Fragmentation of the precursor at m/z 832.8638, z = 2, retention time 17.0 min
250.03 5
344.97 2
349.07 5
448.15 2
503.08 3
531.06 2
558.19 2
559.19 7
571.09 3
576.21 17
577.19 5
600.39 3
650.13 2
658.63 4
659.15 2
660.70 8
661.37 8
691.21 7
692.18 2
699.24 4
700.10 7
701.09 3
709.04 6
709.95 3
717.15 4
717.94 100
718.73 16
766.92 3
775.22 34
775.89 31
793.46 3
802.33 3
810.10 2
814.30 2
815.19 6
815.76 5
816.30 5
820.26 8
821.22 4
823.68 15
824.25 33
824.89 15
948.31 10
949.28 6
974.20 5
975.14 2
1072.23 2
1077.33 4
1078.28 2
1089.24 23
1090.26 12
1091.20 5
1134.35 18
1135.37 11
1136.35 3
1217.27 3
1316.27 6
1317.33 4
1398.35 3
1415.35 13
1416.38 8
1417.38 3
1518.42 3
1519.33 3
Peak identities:
ion	m/z
y(2)	250.03
b(3)	344.97
y(3)	349.07
y(4)	448.15
a(4)	503.08
b(4)	531.06
y(5)-H2O	558.19
b(5)-NH3	571.09
y(5)	576.21
y(5) iso1	577.19
y(11)++	660.70
y(6)	691.21
y(6) iso1	692.18
b(6)-NH3	700.10
b(6)-NH3 iso1	701.09
b(6)	717.15
y(12)++	717.94
y(13)++	775.22
y(7)-H2O	802.33
y(7)	820.26
y(7) iso1	821.22
p-H2O++	824.25
y(8)	948.31
y(8) iso1	949.28
b(8)	974.20
b(8) iso1	975.14
b(9)-NH3	1072.23
y(9)	1077.33
y(9) iso1	1078.28
b(9)	1089.24
b(9) iso1	1090.26
y(10)	1134.35
y(10) iso1	1135.37
b(10)	1217.27
b(11)	1316.27
b(11) iso1	1317.33
b(12)-NH3	1398.35
b(12)	1415.35
b(12) iso1	1416.38
b(13)	1518.42
b(13) iso1	1519.33
Ranking:
* DDNWGEKEDQVVCK, probability 0.99
Calculated mass: 1663.7148 Da
Precursor mass error: -1.1 ppm
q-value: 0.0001
From protein: CD5 antigen-like (CD5L, O43866)
Protein positions: 270-283
Measured neutral mass: 1663.713 Da
Termini: one end was not made by the enzyme

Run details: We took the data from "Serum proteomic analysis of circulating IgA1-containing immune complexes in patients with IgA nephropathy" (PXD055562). Organism: Homo sapiens. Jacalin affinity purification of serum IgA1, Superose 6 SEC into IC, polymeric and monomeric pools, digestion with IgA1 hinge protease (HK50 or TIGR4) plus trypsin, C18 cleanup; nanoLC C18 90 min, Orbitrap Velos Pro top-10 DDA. Peptides were produced with trypsin as the protease. MS used: LTQ Orbitrap Velos. Fragment m/z values are accurate only to about 0.5.